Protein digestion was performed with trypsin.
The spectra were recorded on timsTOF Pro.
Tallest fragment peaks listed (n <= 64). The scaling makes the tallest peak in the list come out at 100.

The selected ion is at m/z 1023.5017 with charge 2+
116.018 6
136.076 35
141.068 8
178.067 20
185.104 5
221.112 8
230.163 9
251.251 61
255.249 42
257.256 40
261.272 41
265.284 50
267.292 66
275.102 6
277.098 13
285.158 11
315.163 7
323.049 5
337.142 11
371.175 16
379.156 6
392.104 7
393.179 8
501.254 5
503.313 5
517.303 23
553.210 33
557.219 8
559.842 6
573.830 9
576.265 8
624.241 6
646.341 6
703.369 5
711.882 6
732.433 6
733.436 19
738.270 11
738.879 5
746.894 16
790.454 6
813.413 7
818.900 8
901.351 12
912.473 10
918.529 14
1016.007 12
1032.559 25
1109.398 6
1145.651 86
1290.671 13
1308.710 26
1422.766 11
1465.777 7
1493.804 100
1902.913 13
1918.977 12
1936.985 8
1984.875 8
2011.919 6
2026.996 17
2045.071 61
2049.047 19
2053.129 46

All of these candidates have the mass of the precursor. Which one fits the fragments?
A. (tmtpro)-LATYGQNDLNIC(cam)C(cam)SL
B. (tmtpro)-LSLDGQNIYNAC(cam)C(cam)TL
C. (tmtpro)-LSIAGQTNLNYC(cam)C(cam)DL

Final answer: B, (tmtpro)-LSLDGQNIYNAC(cam)C(cam)TL. b and y ions that find a matching peak: 0 for A, 12 for B and 0 for C.

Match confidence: 0.99
Fragment ions: 393.179 is y3 | 553.210 is y4 | 624.241 is y5 | 901.351 is y7 | 733.436 is b4 | 790.454 is b5 | 918.529 is b6 | 1032.559 is b7 | 1145.651 is b8 | 1308.710 is b9 | 1422.766 is b10 | 1493.804 is b11 | 392.104 is internal-AC(cam)C(cam) | 136.076 is imm(Y)